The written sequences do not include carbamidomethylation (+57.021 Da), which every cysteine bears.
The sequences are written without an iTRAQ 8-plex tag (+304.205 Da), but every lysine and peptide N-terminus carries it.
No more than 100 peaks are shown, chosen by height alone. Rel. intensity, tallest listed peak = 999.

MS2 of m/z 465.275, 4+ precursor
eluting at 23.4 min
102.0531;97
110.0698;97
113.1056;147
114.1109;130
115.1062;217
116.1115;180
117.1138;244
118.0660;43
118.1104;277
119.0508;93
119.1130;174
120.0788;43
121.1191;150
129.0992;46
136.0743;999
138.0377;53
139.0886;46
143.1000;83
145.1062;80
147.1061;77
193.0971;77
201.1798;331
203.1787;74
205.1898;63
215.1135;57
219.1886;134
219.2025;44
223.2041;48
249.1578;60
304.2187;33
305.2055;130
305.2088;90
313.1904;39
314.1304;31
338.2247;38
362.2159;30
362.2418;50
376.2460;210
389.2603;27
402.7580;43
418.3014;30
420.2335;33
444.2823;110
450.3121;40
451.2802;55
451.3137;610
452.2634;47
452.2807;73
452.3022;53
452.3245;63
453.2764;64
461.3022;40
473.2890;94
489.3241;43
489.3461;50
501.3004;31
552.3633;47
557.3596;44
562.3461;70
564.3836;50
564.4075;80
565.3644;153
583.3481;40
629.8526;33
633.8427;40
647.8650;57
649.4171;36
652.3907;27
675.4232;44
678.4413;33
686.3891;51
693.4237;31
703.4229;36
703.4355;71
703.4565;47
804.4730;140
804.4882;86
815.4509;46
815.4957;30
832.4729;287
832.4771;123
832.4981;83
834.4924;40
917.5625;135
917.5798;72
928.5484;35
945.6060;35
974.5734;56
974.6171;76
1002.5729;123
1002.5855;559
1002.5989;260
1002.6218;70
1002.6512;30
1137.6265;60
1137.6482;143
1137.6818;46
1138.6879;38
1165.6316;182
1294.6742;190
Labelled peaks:
ion	m/z
y1	451.3137
y2	564.4075
b1	461.3022
b3	703.4355
b4	832.4771
b5++	473.2890
b6	1002.5855
b7	1165.6316
b8	1294.6742
y3-H2O	675.4232
y3-H2O++	338.2247
y4-NH3++	420.2335
y7-H2O	1137.6482
y8-H2O++	633.8427
b2-NH3	557.3596
b4-NH3	815.4509
b5-NH3	928.5484
a4	804.4882
Imm-E	102.0531
Imm-Y	136.0743
cleaved tag	305.2088
reporter	113.1056
reporter	114.1109
reporter	115.1062
reporter	116.1115
reporter	117.1138
reporter	118.1104
reporter	119.1130
reporter	121.1191
Suggested sequence: RLEELGYELK
ID confidence: very strong, 99%
Alternative assignments: none
Chemical formula: C70[13C]14H140N20[15N]2O24
Share of listed intensity explained: 50%
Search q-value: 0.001
Stretches of unproven order: L2-E3

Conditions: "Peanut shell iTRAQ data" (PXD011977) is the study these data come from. Sampled organism(s): Arachis hypogaea. Recorded for this sample: run type: fraction series; material: shell; extract: high-pH reversed-phase peptide fraction; itraq channels: mixed treatment conditions. Proteins were digested with trypsin. Mass spectrometer: TripleTOF 5600.